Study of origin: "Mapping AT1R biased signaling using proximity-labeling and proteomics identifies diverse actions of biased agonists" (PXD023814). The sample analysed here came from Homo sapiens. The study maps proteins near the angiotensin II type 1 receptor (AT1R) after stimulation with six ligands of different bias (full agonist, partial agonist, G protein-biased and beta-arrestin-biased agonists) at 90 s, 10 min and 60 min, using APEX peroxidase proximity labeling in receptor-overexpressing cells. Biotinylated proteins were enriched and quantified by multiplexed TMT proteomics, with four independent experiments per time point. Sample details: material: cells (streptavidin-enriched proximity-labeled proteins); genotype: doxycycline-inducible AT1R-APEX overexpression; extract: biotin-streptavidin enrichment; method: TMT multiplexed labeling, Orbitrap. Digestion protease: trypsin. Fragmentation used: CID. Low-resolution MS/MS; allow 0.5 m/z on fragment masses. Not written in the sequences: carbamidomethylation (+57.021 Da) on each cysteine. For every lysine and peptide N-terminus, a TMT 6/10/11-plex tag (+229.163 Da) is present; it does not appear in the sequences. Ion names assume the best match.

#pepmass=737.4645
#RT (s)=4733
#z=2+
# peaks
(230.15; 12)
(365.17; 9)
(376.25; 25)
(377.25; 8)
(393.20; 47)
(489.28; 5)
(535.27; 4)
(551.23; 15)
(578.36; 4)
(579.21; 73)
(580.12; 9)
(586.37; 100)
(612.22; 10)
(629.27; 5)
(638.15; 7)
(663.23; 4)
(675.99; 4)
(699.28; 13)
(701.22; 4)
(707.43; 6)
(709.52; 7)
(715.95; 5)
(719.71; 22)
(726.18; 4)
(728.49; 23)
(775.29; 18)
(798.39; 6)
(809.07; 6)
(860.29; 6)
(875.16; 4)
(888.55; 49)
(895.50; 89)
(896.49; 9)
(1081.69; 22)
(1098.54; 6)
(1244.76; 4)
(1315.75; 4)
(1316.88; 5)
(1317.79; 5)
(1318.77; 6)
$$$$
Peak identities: 376.25 y(1), 489.28 y(2), 586.37 y(3), 699.28 y(4), 798.39 y(5), 895.50 y(6), 1081.69 y(7), 393.20 b(1), 579.21 b(2), 775.29 b(4), 888.55 b(5), 1098.54 b(7), 365.17 a(1), 551.23 a(2), 728.49 precursor-H2O++, 377.25 y(1) isotope, 580.12 b(2) isotope, 896.49 y(6) isotope
Ranking: {"YWPVIPLK": 0.99}
Modified residues: only the fixed ones
Elemental formula: C69[13C]8H118N12[15N]2O14
Precursor error: -1.1 ppm
Backbone bonds with an ion: 7 of 7
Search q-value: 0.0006
Protein's organism: Homo sapiens
Residues the ladder does not order: none